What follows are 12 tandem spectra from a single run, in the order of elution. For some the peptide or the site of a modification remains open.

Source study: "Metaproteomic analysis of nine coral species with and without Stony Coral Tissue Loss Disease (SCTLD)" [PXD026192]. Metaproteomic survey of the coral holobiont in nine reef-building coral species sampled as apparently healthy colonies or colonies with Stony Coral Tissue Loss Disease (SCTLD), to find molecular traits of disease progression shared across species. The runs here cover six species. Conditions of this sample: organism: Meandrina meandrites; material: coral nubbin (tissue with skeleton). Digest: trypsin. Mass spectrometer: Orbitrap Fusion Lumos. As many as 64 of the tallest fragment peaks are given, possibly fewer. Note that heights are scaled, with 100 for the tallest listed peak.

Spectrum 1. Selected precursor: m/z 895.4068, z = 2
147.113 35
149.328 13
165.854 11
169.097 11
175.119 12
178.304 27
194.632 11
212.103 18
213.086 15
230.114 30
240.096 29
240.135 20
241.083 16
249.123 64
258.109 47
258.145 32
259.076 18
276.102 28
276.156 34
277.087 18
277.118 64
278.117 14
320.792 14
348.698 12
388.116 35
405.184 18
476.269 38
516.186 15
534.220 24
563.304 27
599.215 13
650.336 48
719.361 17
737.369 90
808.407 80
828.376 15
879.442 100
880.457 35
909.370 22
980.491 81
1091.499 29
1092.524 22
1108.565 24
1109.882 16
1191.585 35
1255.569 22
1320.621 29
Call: FEQEMAM(+15.99)VASSSSLEK
Probability: 0.50
Other candidates: FEQEM(+15.99)AMVASSSSLEK, probability 0.45
Fragment annotation (top candidate):
y_1: 147.113
a_2: 249.123
y_2-H2O: 258.145
y_2: 276.156
b_2: 277.118
y_4: 476.269
b_4: 534.220
y_5: 563.304
y_6: 650.336
y_7-H2O: 719.361
y_7: 737.369
y_8: 808.407

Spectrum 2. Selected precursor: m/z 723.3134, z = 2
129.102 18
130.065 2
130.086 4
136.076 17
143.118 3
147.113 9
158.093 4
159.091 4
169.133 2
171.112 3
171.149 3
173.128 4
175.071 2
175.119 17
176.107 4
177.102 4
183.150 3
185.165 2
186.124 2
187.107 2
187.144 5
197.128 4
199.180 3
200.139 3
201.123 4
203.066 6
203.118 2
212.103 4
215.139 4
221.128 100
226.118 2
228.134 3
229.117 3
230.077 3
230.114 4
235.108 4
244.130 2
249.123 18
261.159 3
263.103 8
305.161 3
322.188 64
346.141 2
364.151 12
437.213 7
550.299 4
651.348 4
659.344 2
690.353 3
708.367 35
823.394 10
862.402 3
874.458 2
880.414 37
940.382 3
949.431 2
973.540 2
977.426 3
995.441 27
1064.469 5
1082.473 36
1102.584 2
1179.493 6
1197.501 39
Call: TFDSN(+0.98)GDGTIDFR
Probability: 0.99
Monoisotopic mass: 1444.6107 Da
Intensity explained: 79%
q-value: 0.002
Order not shown by the fragments: T1-F2
Fragment annotation:
y_1-NH3: 158.093
int(DS-CO): 175.071
y_1: 175.119
int(TI-CO): 187.144
int(TI-H2O): 197.128
int(ID-CO): 201.123
int(DS): 203.066
int(TI): 215.139
a_2: 221.128
int(ID): 229.117
int(GDG): 230.077
int(FD-CO): 235.108
b_2: 249.123
int(FD): 263.103
y_2-NH3: 305.161
y_2: 322.188
b_3-H2O: 346.141
b_3: 364.151
y_3: 437.213
y_4: 550.299
y_5: 651.348
y_6-H2O: 690.353
y_6: 708.367
y_7: 823.394
y_8-H2O: 862.402
y_8: 880.414
y_9-H2O: 977.426
y_9: 995.441
y_10-H2O: 1064.469
y_10: 1082.473
y_11-H2O: 1179.493
y_11: 1197.501

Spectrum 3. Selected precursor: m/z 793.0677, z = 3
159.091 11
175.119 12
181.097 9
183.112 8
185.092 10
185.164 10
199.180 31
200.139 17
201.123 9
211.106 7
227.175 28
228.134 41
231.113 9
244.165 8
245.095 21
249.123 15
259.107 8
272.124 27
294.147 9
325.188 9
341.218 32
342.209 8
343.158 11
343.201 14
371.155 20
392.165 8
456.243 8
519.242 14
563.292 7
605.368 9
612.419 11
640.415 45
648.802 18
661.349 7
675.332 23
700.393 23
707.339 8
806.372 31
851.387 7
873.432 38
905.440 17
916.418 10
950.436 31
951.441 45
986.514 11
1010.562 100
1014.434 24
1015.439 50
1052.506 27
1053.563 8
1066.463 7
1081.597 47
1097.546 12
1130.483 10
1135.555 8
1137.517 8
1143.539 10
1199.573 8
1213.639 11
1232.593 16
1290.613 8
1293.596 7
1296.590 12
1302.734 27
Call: no reliable match

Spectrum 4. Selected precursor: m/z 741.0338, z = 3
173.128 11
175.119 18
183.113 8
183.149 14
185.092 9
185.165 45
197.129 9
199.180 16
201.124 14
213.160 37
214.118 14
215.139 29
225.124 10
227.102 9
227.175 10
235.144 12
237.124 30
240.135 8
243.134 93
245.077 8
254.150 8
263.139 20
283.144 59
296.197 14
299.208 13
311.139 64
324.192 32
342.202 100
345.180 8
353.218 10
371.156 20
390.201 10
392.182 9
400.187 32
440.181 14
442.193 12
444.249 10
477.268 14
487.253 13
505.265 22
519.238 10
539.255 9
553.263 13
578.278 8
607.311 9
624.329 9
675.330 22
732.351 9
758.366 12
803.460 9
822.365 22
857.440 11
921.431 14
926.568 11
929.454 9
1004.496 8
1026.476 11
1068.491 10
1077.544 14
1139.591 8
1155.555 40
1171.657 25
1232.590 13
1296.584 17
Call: VIISAPSADAPMFVM(+15.99)GVNED(+14.02)K
Probability: 0.30
Other candidates: VIISAPSADAPMFVM(+15.99)GVNE(+14.02)DK, probability 0.10; other, probability 0.60
Fragment annotation (top candidate):
a_2: 185.165
b_2: 213.160
y_4: 519.238
y_6: 675.330
y_7-CH4SO: 758.366
y_7: 822.365
y_8: 921.431
y_9-CH4SO: 1004.496
y_9: 1068.491
y_11-CH4SO: 1232.590
y_11: 1296.584

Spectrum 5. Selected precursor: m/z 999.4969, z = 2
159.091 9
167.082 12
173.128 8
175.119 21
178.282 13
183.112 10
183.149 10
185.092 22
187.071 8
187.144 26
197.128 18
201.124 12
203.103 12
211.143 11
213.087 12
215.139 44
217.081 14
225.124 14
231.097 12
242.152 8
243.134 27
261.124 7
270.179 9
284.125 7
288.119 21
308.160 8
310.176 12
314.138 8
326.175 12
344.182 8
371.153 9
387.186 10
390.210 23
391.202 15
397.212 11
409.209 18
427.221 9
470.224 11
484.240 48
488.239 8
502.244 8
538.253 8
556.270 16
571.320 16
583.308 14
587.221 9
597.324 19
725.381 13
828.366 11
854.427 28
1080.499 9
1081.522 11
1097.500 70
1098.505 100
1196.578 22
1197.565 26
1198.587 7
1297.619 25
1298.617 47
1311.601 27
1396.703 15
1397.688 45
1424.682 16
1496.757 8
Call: TITDAVVTVPAYFN(+0.98)DSQR
Probability: 0.60
Other candidates: TITDAVVTVPAYFNDSQ(+0.98)R, probability 0.10; other, probability 0.30
Fragment annotation (top candidate):
y_1: 175.119
a_2: 187.144
b_2-H2O: 197.128
b_2: 215.139
int(TDA): 288.119
y_3: 390.210
b_5-H2O: 484.240
b_5: 502.244
b_6-H2O: 583.308
y_9-H2O: 1080.499
y_9: 1098.505
y_10: 1197.565
y_11: 1298.617
y_12: 1397.688
y_13: 1496.757

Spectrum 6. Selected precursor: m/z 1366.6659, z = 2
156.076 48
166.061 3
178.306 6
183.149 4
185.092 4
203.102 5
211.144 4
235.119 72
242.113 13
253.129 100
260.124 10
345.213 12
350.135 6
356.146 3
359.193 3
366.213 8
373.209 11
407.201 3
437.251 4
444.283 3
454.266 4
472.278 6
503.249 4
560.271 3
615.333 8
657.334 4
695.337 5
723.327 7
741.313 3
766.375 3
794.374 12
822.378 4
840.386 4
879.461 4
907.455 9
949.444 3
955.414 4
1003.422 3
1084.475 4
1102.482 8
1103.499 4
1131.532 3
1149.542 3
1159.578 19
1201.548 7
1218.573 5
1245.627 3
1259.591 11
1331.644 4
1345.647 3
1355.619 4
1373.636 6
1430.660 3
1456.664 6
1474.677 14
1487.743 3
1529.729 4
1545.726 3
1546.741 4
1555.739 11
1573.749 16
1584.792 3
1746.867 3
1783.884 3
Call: TTGIVFDSGDGVSHTVPIYEGYALPH
Probability: 0.99
Monoisotopic mass: 2731.3130 Da
Intensity explained: 73%
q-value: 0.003
Termini: one end was not made by the enzyme
Order not shown by the fragments: F6-V12, S13-H14, P17-I18, Y19-E20, G21-Y22
Fragment annotation:
y_1: 156.076
int(PI-CO): 183.149
b_2-H2O: 185.092
b_2: 203.102
int(PI): 211.144
y_2-H2O: 235.119
b_3-H2O: 242.113
y_2: 253.129
b_3: 260.124
a_4: 345.213
int(FDS): 350.135
y_3: 366.213
b_4: 373.209
y_4: 437.251
a_5: 444.283
b_5-H2O: 454.266
b_5: 472.278
int(PIYE): 503.249
int(PIYEG): 560.271
y_6: 657.334
y_8: 949.444
b_12-H2O: 1131.532
b_12: 1149.542
y_10: 1159.578
b_13-H2O: 1218.573
b_14-H2O: 1355.619
b_14: 1373.636
b_15-H2O: 1456.664
b_15: 1474.677
b_16-H2O: 1555.739
b_16: 1573.749
b_18: 1783.884

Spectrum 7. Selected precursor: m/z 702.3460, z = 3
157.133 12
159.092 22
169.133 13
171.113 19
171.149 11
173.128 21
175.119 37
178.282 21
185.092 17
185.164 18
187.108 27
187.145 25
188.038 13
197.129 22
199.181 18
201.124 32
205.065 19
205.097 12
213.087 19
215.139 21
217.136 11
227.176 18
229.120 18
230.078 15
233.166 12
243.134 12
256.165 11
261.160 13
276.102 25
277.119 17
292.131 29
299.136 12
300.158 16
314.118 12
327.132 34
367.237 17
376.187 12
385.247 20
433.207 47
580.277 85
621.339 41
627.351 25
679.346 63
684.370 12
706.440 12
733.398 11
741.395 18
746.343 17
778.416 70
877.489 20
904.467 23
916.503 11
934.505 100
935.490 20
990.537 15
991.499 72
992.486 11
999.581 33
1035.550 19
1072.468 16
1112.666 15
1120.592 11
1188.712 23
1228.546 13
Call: GM(+15.99)ALN(+0.98)LEPDNVGVVVFGNDK
Probability: 0.90
Monoisotopic mass: 2104.0147 Da
Intensity explained: 37%
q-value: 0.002
Order not shown by the fragments: G1-M2, L4-E7, P8-N10, N18-K20
Fragment annotation:
b_2: 205.065
int(VGV): 256.165
b_3: 276.102
int(ALN(+0.98)): 300.158
int(PDN): 327.132
y_3: 376.187
y_4: 433.207
y_5: 580.277
y_6: 679.346
b_7: 746.343
y_7: 778.416
y_8: 877.489
y_9-H2O: 916.503
y_9: 934.505
b_10: 1072.468
b_12: 1228.546

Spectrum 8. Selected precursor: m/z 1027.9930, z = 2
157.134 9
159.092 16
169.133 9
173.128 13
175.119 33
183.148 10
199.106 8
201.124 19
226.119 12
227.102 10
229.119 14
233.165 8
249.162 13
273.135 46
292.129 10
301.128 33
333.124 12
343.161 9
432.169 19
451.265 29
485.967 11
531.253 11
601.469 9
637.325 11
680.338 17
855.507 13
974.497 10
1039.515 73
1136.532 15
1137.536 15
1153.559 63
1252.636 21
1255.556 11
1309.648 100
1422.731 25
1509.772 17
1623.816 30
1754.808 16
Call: NWMNSIGVNPYVNN(+0.98)LYR
Probability: 0.85
Other candidates: NWMNSIGVNPYVN(+0.98)NLYR, probability 0.15
Monoisotopic mass: 2053.9680 Da
Intensity explained: 78%
Order not shown by the fragments: N1-W2, P10-V12, N13-N14, L15-Y16
Fragment annotation (top candidate):
imm. W: 159.092
int(SI-CO): 173.128
y_1: 175.119
int(SI): 201.124
int(N(+0.98)L): 229.119
a_2: 273.135
b_2: 301.128
int(MNS): 333.124
int(NN(+0.98)L): 343.161
b_3: 432.169
y_3: 451.265
y_5: 680.338
y_8: 1039.515
y_9-NH3: 1136.532
y_9-NH3 M+1: 1137.536
y_9: 1153.559
y_10: 1252.636
y_11: 1309.648
y_12: 1422.731
y_13: 1509.772
y_14: 1623.816

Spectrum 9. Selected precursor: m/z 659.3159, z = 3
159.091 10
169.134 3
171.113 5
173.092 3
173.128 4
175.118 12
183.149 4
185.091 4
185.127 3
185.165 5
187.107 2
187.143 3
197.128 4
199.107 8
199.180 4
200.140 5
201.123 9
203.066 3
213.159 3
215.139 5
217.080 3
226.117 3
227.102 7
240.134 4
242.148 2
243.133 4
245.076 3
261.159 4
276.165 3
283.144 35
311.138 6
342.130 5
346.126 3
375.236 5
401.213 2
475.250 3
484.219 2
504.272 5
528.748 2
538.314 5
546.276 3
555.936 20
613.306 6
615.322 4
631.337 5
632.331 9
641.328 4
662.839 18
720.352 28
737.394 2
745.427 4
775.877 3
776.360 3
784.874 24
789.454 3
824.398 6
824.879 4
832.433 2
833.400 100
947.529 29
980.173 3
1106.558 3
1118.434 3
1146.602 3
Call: FYPEDVSEELIQEVTR + a sodium ion in place of a proton (+21.982 Da) (site open)
Probability: 0.90
Fragment annotation:
int(VT-CO): 173.128
y_1: 175.118
int(VS): 187.107
int(PE-CO): 199.107
int(VT): 201.123
int(EL-CO): 215.139
int(ED-CO): 217.080
int(PE): 227.102
int(IQ): 242.148
int(EL): 243.133
int(ED): 245.076
y_2: 276.165
a_2: 283.144
b_2: 311.138
int(PED): 342.130
y_3: 375.236
y_4: 504.272
y_14+++: 555.936
y_10++: 613.306
y_5-NH3: 615.322
y_5: 632.331
y_11++: 662.839
y_12++: 720.352
y_6: 745.427
y_13-H2O++: 775.877
y_13-NH3++: 776.360
y_13++: 784.874
y_14-H2O++: 824.398
y_14-NH3++: 824.879
y_14++: 833.400
b_9: 1118.434

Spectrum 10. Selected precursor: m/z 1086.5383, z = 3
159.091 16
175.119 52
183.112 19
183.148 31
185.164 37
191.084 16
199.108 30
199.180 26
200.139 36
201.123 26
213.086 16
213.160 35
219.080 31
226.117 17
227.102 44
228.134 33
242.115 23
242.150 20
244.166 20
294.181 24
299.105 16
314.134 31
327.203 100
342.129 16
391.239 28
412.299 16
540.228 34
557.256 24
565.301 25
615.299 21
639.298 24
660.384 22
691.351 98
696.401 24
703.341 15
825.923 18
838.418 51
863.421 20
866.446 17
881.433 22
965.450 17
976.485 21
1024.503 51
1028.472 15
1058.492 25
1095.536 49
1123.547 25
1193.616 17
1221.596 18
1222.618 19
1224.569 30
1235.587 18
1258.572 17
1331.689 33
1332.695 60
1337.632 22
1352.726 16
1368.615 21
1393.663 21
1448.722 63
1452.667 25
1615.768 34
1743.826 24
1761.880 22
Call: IVNIVSGELNN(+0.98)AAAM(+15.99)KYDLEAWFPGSGAFR
Probability: 0.40
Other candidates: IVNIVSGELN(+0.98)NAAAM(+15.99)KYDLEAWFPGSGAFR, probability 0.35; IVNIVSGELNNAAAM(+15.99)KYDLEAWFPGSGAFR isolated at M+1, probability 0.15
Fragment annotation (top candidate):
imm. W: 159.091
y_1: 175.119
a_2: 185.164
b_2: 213.160
int(PGS): 242.115
b_3: 327.203
y_7: 691.351
y_8: 838.418
y_15-H2O++: 863.421
y_9: 1024.503
y_10: 1095.536
y_11: 1224.569
y_14: 1615.768
y_15: 1743.826

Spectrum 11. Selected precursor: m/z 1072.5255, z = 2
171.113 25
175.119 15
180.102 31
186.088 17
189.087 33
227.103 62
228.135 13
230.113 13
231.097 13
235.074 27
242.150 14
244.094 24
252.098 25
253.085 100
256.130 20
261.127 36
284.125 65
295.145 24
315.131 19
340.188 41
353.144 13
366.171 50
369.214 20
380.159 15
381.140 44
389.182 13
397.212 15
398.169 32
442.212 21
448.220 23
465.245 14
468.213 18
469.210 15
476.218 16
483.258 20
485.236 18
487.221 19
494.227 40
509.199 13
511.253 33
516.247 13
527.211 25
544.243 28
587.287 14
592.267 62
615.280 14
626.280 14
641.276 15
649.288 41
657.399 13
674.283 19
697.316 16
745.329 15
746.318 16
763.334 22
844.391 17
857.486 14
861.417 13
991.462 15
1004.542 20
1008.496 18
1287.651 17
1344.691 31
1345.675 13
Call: AVANETGAFFFLINGPEIM(+15.99)S
Probability: 0.99
Monoisotopic mass: 2143.0296 Da
Intensity explained: 48%
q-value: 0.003
Termini: one end was not made by the enzyme
Order not shown by the fragments: A1-V2, N4-E5, T6-F9, F11-I13, P16-E17, M19-S20
Fragment annotation:
b_2: 171.113
y_2-CH4SO: 189.087
int(TGA): 230.113
y_2-H2O: 235.074
b_3: 242.150
y_2: 253.085
int(GPE): 284.125
int(ANE): 315.131
int(PEI): 340.188
y_3: 366.171
int(GPEI): 397.212
int(NGPE): 398.169
int(FFF): 442.212
b_5-NH3: 468.213
b_5: 485.236
int(PEIM(+15.99)): 487.221
y_5: 592.267
b_7-NH3: 626.280
y_6: 649.288
b_8-NH3: 697.316
y_7-H2O: 745.329
y_7: 763.334
b_9-NH3: 844.391
b_9: 861.417
b_10-NH3: 991.462
b_10: 1008.496

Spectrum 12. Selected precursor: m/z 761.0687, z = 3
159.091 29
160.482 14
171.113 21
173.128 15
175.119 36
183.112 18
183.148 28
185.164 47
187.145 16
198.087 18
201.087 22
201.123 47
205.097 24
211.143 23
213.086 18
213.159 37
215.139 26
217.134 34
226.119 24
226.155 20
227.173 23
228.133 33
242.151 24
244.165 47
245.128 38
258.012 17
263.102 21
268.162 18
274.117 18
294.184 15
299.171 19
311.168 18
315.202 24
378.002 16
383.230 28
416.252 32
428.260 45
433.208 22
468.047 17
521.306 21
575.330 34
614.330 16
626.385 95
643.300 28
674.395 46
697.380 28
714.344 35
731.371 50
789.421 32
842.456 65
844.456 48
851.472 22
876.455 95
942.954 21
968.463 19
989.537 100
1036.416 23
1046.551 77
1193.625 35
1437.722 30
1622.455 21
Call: N(+0.98)GFINLALPFFGFSEPITAPK
Probability: 0.85
Other candidates: other, probability 0.15
Monoisotopic mass: 2280.1831 Da
Intensity explained: 39%
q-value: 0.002
Order not shown by the fragments: N1-I4, N5-A7, P9-F10, S14-E15, P16-I17, P20-K21
Fragment annotation:
y_2-H2O: 226.155
y_2: 244.165
int(NLA): 299.171
y_3: 315.202
int(PITA): 383.230
y_4: 416.252
b_4: 433.208
y_6: 626.385
b_6-NH3: 643.300
b_7-NH3: 714.344
b_7: 731.371
y_8: 842.456
b_8: 844.456
y_9: 989.537
y_10: 1046.551
y_11: 1193.625
y_13: 1437.722